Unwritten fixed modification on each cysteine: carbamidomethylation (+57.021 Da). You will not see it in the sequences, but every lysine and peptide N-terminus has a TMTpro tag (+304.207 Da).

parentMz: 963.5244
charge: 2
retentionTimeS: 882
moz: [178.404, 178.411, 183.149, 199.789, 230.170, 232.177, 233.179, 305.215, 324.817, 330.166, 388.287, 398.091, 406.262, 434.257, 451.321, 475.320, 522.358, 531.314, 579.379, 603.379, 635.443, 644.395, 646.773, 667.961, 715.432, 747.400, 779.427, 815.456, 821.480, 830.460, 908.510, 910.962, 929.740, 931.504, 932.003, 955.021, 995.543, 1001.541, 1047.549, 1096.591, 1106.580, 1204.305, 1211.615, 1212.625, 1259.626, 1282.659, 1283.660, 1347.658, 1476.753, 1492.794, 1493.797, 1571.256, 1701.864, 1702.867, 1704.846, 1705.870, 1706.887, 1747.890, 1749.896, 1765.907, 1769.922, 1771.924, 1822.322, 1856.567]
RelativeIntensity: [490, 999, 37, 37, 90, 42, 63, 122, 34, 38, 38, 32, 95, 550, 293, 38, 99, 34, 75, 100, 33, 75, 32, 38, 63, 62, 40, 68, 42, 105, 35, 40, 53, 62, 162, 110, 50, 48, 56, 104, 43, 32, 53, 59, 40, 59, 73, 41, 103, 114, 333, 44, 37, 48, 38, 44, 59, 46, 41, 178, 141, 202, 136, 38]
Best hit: EPLADTSSNQQK
Confidence: 0.99
Mods: only the fixed ones
Precursor mass error: -0.5 ppm
Share of listed intensity explained: 33%
Bond coverage: 10 of 11
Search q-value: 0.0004
Neutral mass: 1925.034 Da
Assignments:
| m/z | ion |
|---|---|
| 305.22 | whole tag |
| 406.26 | a(1) |
| 434.26 | b(1) |
| 451.32 | y(1) |
| 531.31 | b(2) |
| 579.38 | y(2) |
| 644.40 | b(3) |
| 715.43 | b(4) |
| 821.48 | y(4) |
| 830.46 | b(5) |
| 908.51 | y(5) |
| 931.50 | b(6) |
| 955.02 | precursor-NH3²⁺ |
| 995.54 | y(6) |
| 1096.59 | y(7) |
| 1211.62 | y(8) |
| 1212.63 | y(8)+i |
| 1282.66 | y(9) |
| 1283.66 | y(9)+i |
| 1492.79 | y(11) |

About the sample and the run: The sample originates from Homo sapiens. The protease used was trypsin. Precursors were fragmented using HCD; instrument: Orbitrap Fusion Lumos.